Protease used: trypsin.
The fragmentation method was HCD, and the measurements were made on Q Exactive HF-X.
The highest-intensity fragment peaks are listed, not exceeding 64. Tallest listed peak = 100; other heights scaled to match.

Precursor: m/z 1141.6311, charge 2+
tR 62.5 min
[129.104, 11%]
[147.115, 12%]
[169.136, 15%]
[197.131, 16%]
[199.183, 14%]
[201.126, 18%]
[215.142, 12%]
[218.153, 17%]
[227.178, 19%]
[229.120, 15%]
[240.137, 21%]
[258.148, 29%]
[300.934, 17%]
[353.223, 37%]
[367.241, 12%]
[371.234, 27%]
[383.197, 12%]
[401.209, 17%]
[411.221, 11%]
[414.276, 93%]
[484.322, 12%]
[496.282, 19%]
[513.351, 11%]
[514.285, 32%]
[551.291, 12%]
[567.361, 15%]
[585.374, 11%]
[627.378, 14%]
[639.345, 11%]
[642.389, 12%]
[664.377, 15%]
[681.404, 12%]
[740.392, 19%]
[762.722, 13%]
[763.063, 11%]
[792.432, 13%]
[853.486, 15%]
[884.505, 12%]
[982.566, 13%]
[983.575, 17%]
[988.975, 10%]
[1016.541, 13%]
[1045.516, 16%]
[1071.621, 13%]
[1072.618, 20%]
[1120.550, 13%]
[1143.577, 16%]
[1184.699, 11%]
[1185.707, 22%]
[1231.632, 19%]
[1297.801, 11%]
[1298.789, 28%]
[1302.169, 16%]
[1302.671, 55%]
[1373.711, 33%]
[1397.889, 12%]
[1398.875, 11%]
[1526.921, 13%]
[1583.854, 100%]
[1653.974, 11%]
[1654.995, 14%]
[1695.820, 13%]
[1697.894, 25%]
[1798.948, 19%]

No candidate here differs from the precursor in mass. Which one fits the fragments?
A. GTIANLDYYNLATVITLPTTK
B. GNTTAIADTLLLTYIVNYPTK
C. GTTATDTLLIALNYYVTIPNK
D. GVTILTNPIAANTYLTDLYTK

D
Matching the b and y ions to the spectrum gives 1 for A, 1 for B, 1 for C and 14 for D.

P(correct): 99%
Marked peaks: 129.104: a2 | 147.115: y1 | 197.131: internal TI-H2O | 199.183: internal IL-CO | 201.126: internal VT | 215.142: internal TI | 227.178: internal IL | 229.120: internal DL | 240.137: b3-H2O | 258.148: b3 | 353.223: b4-H2O | 371.234: b4 | 484.322: b5 | 567.361: b6-H2O | 585.374: b6 | 639.345: y5 | 681.404: b7-H2O | 740.392: y6 | 792.432: y14²⁺ | 853.486: y7 | 1016.541: y8 | 1231.632: y10 | 1302.671: y11 | 1373.711: y12 | 1583.854: y14 | 1697.894: y15 | 1798.948: y16